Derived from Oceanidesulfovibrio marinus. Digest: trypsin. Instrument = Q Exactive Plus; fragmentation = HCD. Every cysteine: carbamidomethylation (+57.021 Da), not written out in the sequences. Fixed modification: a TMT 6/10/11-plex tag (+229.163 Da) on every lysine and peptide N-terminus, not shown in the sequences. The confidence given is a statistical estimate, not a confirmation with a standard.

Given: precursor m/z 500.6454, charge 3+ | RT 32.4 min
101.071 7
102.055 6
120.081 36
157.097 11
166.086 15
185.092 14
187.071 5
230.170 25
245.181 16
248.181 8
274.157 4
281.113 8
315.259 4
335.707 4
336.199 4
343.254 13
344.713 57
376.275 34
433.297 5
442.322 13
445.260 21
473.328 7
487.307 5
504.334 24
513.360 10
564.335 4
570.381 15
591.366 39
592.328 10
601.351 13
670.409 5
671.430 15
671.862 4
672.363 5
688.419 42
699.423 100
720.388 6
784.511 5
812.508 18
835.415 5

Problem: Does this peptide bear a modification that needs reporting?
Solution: None.

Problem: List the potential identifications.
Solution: {"IVAGEIPSQK": 0.99}

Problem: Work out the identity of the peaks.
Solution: 376.275 = y1, 504.334 = y2, 591.366 = y3, 688.419 = y4, 344.713 = y4++, 343.254 = b1, 442.322 = b2, 513.360 = b3, 570.381 = b4, 699.423 = b5, 812.508 = b6, 487.307 = y2-NH3, 670.409 = y4-H2O, 335.707 = y4-H2O++, 336.199 = y4-NH3++, 315.259 = a1, 671.430 = a5, 784.511 = a6, 157.097 = int PS-CO, 185.092 = int PS, 187.071 = int GE, 101.071 = imm Q, 102.055 = imm E, 230.170 = intact tag

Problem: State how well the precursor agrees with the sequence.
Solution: Calculated m/z: 500.6448; error: +1.3 ppm.

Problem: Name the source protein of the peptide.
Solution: HIT family protein (DQK91_03775, A0A6P1ZLZ5), residues 12 to 21.